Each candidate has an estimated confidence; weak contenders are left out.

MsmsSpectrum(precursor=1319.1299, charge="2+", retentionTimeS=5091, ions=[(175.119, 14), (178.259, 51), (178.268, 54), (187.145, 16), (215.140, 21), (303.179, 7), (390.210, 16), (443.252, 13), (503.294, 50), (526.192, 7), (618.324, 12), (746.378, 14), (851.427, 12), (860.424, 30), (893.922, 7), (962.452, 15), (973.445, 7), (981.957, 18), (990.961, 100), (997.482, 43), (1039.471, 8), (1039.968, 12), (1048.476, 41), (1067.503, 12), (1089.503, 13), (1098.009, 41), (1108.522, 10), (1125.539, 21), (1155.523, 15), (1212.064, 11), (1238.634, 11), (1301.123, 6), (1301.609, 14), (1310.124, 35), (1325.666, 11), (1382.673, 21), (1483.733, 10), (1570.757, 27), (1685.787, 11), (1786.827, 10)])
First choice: TLIDVN[Deamidated]GHTDSTGSLQHNQDLSQR
How sure: high, 99%
Alternatives: n/a
Error: +1.0 ppm | Matched intensity: 84% | Protein match: Outer membrane lipoprotein (ompA, Q2K6F8) | Location: 143-166 | Taxon: Rhizobium etli | Order taken from the database: T1-L2
Peak annotations: 175.12 [y1], 187.15 [a2], 215.14 [b2], 303.18 [y2], 390.21 [y3], 443.25 [b4], 503.29 [y4], 618.32 [y5], 746.38 [y6], 851.43 [b8], 860.42 [y7], 893.92 [y16 2+], 962.45 [y17 2+], 981.96 [y18-H2O 2+], 990.96 [y18 2+], 997.48 [y8], 1039.47 [y19-H2O 2+], 1039.97 [y19-NH3 2+], 1048.48 [y19 2+], 1067.50 [b10], 1089.50 [y20-NH3 2+], 1098.01 [y20 2+], 1108.52 [y9-NH3], 1125.54 [y9], 1155.52 [y21 2+], 1212.06 [y22 2+], 1238.63 [y10], 1310.12 [precursor-H2O 2+], 1325.67 [y11], 1382.67 [y12], 1483.73 [y13], 1570.76 [y14], 1685.79 [y15], 1786.83 [y16]

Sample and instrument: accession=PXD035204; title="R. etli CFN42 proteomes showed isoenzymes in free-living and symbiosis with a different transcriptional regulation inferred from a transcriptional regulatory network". The sample was prepared from Rhizobium etli CFN 42. The sample: strain: CFN42; material: free-living cells; setting: free-living culture; time: 6 h growth; medium: minimal medium with ammonium chloride and succinate. For digestion, trypsin was used. How were the spectra acquired? On LTQ, using HCD.